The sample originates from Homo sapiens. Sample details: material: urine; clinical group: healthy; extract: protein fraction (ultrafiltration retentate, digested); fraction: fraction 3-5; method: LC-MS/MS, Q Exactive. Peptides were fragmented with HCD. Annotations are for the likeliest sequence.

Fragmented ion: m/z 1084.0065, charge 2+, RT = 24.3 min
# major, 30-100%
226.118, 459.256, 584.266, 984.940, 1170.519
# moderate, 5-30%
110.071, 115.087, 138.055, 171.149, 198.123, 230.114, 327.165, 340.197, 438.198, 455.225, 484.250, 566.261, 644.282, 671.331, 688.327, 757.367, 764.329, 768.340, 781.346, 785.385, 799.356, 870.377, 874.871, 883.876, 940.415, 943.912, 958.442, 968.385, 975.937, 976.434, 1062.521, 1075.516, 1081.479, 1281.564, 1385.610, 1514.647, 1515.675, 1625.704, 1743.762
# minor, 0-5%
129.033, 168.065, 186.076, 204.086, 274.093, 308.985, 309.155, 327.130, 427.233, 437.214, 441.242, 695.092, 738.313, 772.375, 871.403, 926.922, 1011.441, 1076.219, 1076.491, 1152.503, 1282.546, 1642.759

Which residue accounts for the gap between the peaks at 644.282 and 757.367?
The gap is 113.085, which matches leucine or isoleucine (L/I), residue mass 113.084.

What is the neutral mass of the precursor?
It is 2165.998 Da, since (m/z − 1.00728) × 2 gives that value.

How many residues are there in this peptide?
20 amino acid residues.

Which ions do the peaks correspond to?
340.197: y3 +HLA; 427.233: y4 +S; 484.250: y5 +G; 644.282: y6 +C(cam); 757.367: y7 +L; 871.403: y8 +N; 958.442: y9 +S; 1170.519: y11 +PD; 1385.610: y13 +SQ; 1514.647: y14 +E; 1743.762: y16 +TQ; 984.940: y18^2 +PQ; 1152.503: y11-H2O; 1281.564: y12-NH3; 975.937: y18-H2O^2; 976.434: y18-NH3^2; 171.149: a2; 198.123: int PQ-CO; 226.118: int PQ; 230.114: int QT; 309.155: int PQT-H2O; 327.165: int PQT; 455.225: int PQTQ; 584.266: int PQTQE; 110.071: imm H

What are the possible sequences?
VVPQTQESQPDSNLC(cam)GSHLA
Match confidence: very high, 99%

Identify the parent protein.
Prostasin (PRSS8, Q16651), residues 292 to 311.

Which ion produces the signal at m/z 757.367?
The ion y7 accounts for m/z 757.367: the last 7 residues (LCGSHLA), charge 1+.

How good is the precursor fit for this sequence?
Against the calculated m/z of 1084.0078, the error is -1.2 ppm.

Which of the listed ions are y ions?
y3, y4, y5, y6, y7, y8, y9, y11, y13, y14, y16 and y18.